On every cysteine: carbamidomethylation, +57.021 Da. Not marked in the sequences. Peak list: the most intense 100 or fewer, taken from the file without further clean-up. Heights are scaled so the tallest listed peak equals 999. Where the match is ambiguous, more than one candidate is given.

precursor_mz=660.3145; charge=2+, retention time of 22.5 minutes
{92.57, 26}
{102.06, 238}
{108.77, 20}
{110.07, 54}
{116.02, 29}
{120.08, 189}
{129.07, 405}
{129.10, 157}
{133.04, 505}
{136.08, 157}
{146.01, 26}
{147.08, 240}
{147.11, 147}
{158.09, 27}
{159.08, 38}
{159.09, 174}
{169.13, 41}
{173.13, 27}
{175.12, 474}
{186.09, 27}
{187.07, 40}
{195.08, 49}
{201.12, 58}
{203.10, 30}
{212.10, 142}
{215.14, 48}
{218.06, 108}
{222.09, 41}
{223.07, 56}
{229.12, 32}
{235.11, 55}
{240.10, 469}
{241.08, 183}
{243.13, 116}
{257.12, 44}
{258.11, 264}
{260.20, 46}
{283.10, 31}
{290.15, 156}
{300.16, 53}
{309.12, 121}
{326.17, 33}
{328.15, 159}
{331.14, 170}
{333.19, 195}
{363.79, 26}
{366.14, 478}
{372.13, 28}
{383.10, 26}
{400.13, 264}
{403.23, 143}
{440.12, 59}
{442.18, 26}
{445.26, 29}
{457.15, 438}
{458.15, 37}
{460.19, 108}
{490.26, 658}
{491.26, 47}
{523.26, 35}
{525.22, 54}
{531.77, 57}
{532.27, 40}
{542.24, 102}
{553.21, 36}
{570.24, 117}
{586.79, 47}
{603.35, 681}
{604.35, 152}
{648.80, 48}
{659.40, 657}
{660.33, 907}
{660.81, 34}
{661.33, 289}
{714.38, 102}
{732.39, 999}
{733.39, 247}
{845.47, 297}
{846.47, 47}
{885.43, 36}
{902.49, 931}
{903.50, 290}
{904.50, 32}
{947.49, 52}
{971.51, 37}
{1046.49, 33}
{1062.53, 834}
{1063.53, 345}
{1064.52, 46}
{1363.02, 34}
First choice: EQCGLELSIDR
ID confidence: 0.99
Elemental formula: C53H90N16O21S | Monoisotopic mass: 1318.6187 Da | Protein match: Ubiquitin carboxyl-terminal hydrolase 47 (USP47, Q96K76) | Taxon: Homo sapiens
Explained peaks:
a_1	102.06
C(cam) immonium	133.04
y_1-NH3	158.09
LS-CO internal	173.13
y_1	175.12
LS internal	201.12
LE-CO internal	215.14
CG internal	218.06
ID internal	229.12
b_2-H2O	240.10
b_2-NH3	241.08
LE internal	243.13
b_2	258.11
y_2	290.15
GLE internal	300.16
CGL internal	331.14
b_3-H2O	400.13
y_3	403.23
b_4-H2O	457.15
b_4-H2O isotope	458.15
CGLE internal	460.19
y_4	490.26
y_4 isotope	491.26
y_9-NH3++	523.26
y_9++	531.77
y_9++ isotope	532.27
b_5-H2O	570.24
y_10-H2O++	586.79
y_5	603.35
y_5 isotope	604.35
y_6-H2O	714.38
y_6	732.39
y_6 isotope	733.39
y_7	845.47
y_8	902.49
y_8 isotope	903.50
y_8 2nd isotope	904.50
y_9	1062.53
y_9 isotope	1063.53
y_9 2nd isotope	1064.52

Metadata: Origin (species): Homo sapiens. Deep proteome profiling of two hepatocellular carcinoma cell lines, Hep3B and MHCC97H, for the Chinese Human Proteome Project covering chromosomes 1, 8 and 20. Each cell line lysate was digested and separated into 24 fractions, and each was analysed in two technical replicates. Conditions of this sample: run type: fraction series; strain: Hep3B; material: cells; health: hepatocellular carcinoma; method: Q Exactive, data-dependent LC-MS/MS; fraction: fraction 21. Fragmentation used: HCD.